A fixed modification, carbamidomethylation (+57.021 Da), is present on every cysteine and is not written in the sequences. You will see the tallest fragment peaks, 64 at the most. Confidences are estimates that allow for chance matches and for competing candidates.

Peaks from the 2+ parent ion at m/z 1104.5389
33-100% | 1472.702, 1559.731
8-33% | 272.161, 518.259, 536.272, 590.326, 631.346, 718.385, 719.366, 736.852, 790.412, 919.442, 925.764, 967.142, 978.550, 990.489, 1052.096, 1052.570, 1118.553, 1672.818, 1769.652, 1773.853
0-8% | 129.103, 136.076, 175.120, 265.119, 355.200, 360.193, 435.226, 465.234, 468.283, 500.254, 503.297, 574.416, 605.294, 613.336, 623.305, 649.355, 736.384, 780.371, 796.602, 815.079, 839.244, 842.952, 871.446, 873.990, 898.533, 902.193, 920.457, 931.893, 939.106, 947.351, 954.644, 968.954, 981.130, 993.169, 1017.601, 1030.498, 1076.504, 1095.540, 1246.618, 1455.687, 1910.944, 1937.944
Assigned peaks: 175.120: y1 +R | 503.297: y4 +SLQ | 590.326: y5 +S | 719.366: y6 +E | 790.412: y7 +A | 919.442: y8 +E | 990.489: y9 +A | 1118.553: y10 +Q | 1246.618: y11 +Q | 1472.702: y13 +PE | 736.852: y13^2+ | 1559.731: y14 +S | 780.371: y14^2+ | 1672.818: y15 +L | 1773.853: y16 +T | 968.954: y17^2+ +Y | 272.161: b3 +SAI | 435.226: b4 +Y | 536.272: b5 +T | 649.355: b6 +L | 736.384: b7 +S | 1455.687: y13-NH3 | 518.259: b5-H2O | 631.346: b6-H2O | 718.385: b7-H2O | 1095.540: prec-H2O^2+ | 265.119: int YT | 465.234: int YTLS | 136.076: Y immonium
Top candidate: SAIYTLSPEQQAEAESSLQR
Estimated confidence: confident, 99%
Precursor error: -3.3 ppm
Observed mass: 2207.063 Da
Order taken from the database: S1-I3, P8-E9, S17-Q19

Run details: Protein cleavage by trypsin. Instrument: LTQ Orbitrap Elite; fragmentation: HCD.